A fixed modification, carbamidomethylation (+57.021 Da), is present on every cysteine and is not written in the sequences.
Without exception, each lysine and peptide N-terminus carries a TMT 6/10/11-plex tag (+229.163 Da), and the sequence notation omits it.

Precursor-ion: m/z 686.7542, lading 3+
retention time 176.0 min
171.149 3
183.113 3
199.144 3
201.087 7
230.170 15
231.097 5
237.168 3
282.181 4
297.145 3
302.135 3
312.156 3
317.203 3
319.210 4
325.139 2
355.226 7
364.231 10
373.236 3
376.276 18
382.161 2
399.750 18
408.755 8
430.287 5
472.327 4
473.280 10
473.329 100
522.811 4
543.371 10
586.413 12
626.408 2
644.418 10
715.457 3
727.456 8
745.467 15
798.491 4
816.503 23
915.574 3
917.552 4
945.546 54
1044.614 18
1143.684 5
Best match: SLLTTAEVVVTEIPK (confidence 0.99)
Calculated monoisotopic mass: 2057.2390 Da; Precursor mass error: +0.9 ppm; Matched intensity: 86%; Bonds covered: 14 of 14
Fragment annotation: 171.149 (int VV-28), 199.144 (int VV), 201.087 (int AE), 230.170 (intact tag), 231.097 (int TE), 237.168 (y2^2), 302.135 (int TAE), 317.203 (b1), 376.276 (y1), 399.750 (y5-18^2), 408.755 (y5^2), 430.287 (b2), 473.329 (y2), 543.371 (b3), 586.413 (y3), 626.408 (b4-18), 644.418 (b4), 715.457 (y4), 727.456 (b5-18), 745.467 (b5), 798.491 (b6-18), 816.503 (b6), 915.574 (y6), 917.552 (a7), 945.546 (b7), 1044.614 (b8), 1143.684 (b9)

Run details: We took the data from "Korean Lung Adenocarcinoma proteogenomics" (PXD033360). Biological source: Homo sapiens. Recorded for this sample: material: lung tissue; clinical group: never-smoker lung adenocarcinoma without EGFR or ALK alteration; extract: tryptic peptides, high-pH reversed-phase fraction, global proteome; fraction: 7. The protease used was trypsin. Acquired on Q Exactive with HCD.